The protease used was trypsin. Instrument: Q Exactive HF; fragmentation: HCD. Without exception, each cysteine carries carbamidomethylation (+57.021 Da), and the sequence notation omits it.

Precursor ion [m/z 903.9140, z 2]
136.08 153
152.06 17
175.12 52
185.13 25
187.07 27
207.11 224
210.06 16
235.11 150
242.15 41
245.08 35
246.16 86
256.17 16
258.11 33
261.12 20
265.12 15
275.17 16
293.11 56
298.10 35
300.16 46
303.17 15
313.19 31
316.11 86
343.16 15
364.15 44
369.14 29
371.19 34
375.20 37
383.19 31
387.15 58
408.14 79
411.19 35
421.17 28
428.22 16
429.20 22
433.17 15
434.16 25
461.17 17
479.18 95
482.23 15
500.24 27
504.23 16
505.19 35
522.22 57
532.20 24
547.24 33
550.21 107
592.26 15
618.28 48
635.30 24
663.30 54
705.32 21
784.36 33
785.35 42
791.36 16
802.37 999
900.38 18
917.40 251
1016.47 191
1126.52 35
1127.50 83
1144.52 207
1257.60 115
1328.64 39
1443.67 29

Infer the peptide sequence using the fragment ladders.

The precursor sits at m/z 903.9140 with charge 2+, so the neutral mass is 1805.813 Da.

Series: y; read from: C-terminus; start: water plus a proton (19.018):
y1 175.12: +156.10 = R
y2 246.16: +71.04 = A
y3 375.20: +129.04 = E
y5 618.28: +243.08 = tentatively D + Q, or E + N, order unknown
y6 705.32: +87.04 = S
y7 802.37: +97.05 = P
y8 917.40: +115.03 = D
y9 1016.47: +99.07 = V
y10 1144.52: +128.05 = Q
y11 1257.60: +113.08 = L/I
y12 1328.64: +71.04 = A
y13 1443.67: +115.03 = D
From the final y ion to the whole peptide (MH+): 363.15 = a gap that this step does not resolve

Start at 1.007 (a proton) and follow the b series from the N-terminus:
b2 235.11: +234.10 = tentatively A + Y, or F + S, or H + P, order unknown
b3 364.15: +129.04 = E
b4 479.18: +115.03 = D
b5 550.21: +71.03 = A
b6 663.30: +113.09 = L/I
b7 791.36: +128.06 = Q

What the steps support is {234.10}EDALQVDPS{243.08}EAR; they leave the rest open. Read L as L or I.

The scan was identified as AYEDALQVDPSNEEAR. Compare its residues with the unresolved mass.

234.10: AY, 234.100 by calculation
243.08: NE, 243.086 by calculation
Peptide mass: 1805.807 Da (calculated).

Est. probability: 0.99
Peak annotations: imm(Y) at 136.08; y1 at 175.12; int(AL) at 185.13; int(DA) at 187.07; a2 at 207.11; b2 at 235.11; int(LQ) at 242.15; int(ED) at 245.08; y2 at 246.16; int(YE-CO) at 265.12; int(YE) at 293.11; int(EDA-H2O) at 298.10; int(DAL) at 300.16; int(ALQ) at 313.19; int(EDA) at 316.11; int(QVD) at 343.16; b3 at 364.15; y3 at 375.20; int(YED) at 408.14; int(DALQ) at 428.22; int(EDAL) at 429.20; b4-H2O at 461.17; b4 at 479.18; a5 at 522.22; b5-H2O at 532.20; b5 at 550.21; y5 at 618.28; a6 at 635.30; b6 at 663.30; y6 at 705.32; y7-H2O at 784.36; y7-NH3 at 785.35; b7 at 791.36; y7 at 802.37; y8-NH3 at 900.38; y8 at 917.40; y9 at 1016.47; y10-H2O at 1126.52; y10-NH3 at 1127.50; y10 at 1144.52; y11 at 1257.60; y12 at 1328.64; y13 at 1443.67